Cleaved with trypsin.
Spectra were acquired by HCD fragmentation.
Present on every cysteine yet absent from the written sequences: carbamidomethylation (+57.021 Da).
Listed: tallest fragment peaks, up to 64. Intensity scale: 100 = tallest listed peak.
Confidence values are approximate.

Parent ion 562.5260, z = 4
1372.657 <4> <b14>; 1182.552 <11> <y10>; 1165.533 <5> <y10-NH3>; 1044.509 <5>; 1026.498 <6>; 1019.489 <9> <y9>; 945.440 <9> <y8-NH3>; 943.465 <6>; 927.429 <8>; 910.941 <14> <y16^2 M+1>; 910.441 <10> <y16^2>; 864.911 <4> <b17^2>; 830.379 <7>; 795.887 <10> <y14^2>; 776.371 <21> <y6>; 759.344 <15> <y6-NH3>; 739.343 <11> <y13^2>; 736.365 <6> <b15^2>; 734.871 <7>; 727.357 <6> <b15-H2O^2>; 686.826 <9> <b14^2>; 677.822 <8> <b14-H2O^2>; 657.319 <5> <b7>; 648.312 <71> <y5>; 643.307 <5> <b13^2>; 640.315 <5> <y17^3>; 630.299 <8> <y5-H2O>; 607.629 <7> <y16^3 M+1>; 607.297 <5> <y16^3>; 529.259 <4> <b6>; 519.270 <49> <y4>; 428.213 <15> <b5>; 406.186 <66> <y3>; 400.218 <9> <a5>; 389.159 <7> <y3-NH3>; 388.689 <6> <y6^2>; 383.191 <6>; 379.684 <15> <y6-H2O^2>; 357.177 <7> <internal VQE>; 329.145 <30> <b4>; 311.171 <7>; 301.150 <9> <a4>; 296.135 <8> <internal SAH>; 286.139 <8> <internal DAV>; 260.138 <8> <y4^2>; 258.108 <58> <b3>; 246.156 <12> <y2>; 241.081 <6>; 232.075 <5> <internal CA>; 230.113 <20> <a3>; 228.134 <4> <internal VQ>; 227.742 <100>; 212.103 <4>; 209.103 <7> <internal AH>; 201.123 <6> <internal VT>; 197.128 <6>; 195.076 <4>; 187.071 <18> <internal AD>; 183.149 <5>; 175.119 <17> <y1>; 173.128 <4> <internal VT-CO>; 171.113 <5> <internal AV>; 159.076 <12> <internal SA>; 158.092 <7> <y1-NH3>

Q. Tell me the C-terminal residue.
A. Arginine, symbol R.

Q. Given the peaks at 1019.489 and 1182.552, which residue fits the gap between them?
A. The residue matching the gap of 163.063 is tyrosine (Y), residue mass 163.063.

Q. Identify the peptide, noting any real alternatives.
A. AADAVTQISAHYGSVQEICAR
Conf.: confident, 99%
Alternatives: nothing close